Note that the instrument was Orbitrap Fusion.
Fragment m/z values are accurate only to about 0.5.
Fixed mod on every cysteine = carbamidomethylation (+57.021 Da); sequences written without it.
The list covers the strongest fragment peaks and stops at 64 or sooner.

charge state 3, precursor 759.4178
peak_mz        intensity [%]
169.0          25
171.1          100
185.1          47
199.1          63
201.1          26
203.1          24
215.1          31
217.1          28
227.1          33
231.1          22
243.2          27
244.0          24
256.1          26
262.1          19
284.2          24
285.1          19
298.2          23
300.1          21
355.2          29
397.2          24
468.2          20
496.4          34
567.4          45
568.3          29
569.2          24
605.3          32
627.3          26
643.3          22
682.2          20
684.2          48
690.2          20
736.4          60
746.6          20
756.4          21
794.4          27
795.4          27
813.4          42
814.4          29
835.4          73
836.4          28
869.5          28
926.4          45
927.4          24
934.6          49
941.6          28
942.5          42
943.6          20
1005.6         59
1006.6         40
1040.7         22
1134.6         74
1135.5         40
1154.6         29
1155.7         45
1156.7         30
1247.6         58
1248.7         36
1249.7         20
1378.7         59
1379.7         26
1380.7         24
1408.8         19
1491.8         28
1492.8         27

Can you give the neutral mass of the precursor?
First m/z − 1.00728, then × 3: 2275.232 Da.

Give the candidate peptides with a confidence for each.
#1 VVTEDQLLMLEAVVMHLGIR(+10) | almost certain

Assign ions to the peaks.
a2 = 171.1 | y1 = 185.1 | b2 = 199.1 | b4^2 = 215.1 | y2 = 298.2 | b3 = 300.1 | y3 = 355.2 | y4 = 468.2 | y5 = 605.3 | b11-18^2 = 627.3 | y12^2 = 690.2 | y6 = 736.4 | y13^2 = 746.6 | y14-17^2 or y14-18^2 = 794.4 | y7 = 835.4 | y8 = 934.6 | y9 = 1005.6 | y9 isotope = 1006.6 | y10 = 1134.6 | y10 isotope = 1135.5 | y11 = 1247.6 | y11 isotope = 1248.7 | y12 = 1378.7 | y12 isotope = 1379.7 | y13 = 1491.8 | y13 isotope = 1492.8

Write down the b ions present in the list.
b2, b3 and b4.

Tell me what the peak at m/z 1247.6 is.
It is y11 at m/z 1247.6: the last 11 residues (LEAVVMHLGIR), charge 1+.

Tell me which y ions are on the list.
y1, y2, y3, y4, y5, y6, y7, y8, y9, y10, y11, y12 and y13.

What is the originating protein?
Protein THEMIS2 (THEMIS2, Q5TEJ8), residues 123 to 142.